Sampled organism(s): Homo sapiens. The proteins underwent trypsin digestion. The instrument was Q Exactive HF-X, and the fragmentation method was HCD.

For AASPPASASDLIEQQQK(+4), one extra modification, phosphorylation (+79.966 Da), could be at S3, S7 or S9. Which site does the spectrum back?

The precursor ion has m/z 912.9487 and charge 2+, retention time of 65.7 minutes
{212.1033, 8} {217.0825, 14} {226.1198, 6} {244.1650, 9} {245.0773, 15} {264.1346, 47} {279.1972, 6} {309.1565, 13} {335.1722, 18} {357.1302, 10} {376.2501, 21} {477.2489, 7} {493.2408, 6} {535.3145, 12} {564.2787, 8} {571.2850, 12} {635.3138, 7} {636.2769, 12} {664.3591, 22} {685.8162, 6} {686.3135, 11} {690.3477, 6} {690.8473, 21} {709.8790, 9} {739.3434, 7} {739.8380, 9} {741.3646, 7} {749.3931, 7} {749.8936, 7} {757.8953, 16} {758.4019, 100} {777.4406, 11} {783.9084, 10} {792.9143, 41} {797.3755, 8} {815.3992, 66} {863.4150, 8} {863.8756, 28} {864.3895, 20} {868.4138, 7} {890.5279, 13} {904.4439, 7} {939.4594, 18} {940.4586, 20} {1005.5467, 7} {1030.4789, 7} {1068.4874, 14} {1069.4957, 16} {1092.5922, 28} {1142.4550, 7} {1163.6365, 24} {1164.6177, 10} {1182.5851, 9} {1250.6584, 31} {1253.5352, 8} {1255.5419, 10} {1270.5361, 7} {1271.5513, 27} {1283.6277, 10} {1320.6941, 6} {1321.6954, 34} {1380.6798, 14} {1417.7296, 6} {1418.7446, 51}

The signal assigned to y14++ at 758.4019, y12 at 1321.6954 and y13 at 1418.7446 is compatible with S3 and not with S7. y14++ at 758.4019, y12 at 1321.6954 and y13 at 1418.7446: consistent with S3, not with S9. Assigned site S3: AAS(ph)PPASASDLIEQQQK(+4).

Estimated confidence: good, 90%
Fragment assignments:
- b3-H3PO4, 212.1033
- y2, 279.1972
- b4-H3PO4, 309.1565
- b6-H3PO4, 477.2489
- y4, 535.3145
- b7-H3PO4, 564.2787
- b8-H3PO4, 635.3138
- y5, 664.3591
- y13++, 709.8790
- y14-H2O++, 749.3931
- y14-NH3++, 749.8936
- y14++, 758.4019
- y6, 777.4406
- y15-H3PO4++, 792.9143
- y16-H2O++, 868.4138
- y7, 890.5279
- y8, 1005.5467
- y9, 1092.5922
- y10, 1163.6365
- y11, 1250.6584
- y12, 1321.6954
- y13, 1418.7446